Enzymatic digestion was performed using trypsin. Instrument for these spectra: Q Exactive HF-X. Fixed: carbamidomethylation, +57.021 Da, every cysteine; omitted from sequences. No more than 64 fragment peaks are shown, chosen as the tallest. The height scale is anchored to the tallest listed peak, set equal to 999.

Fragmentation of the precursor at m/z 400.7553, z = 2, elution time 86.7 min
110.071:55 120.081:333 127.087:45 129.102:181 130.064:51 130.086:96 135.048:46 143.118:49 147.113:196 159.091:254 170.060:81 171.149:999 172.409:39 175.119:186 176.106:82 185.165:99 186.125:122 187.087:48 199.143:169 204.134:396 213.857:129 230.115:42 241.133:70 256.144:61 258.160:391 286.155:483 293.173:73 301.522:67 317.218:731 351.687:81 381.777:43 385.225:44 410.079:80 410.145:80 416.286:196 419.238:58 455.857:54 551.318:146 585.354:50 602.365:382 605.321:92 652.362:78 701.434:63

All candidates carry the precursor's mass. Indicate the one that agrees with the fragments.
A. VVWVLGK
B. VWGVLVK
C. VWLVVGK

A, sequence VVWVLGK.

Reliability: near certain
Fragment annotation:
mz,ion
147.11,y1
204.13,y2
317.22,y3
416.29,y4
602.37,y5
701.43,y6
199.14,b2
385.23,b3
129.10,y1-H2O
130.09,y1-NH3
186.13,y2-H2O
293.17,y5-NH3²⁺
171.15,a2
258.16,internal-VW-CO
286.16,internal-VW
159.09,imm W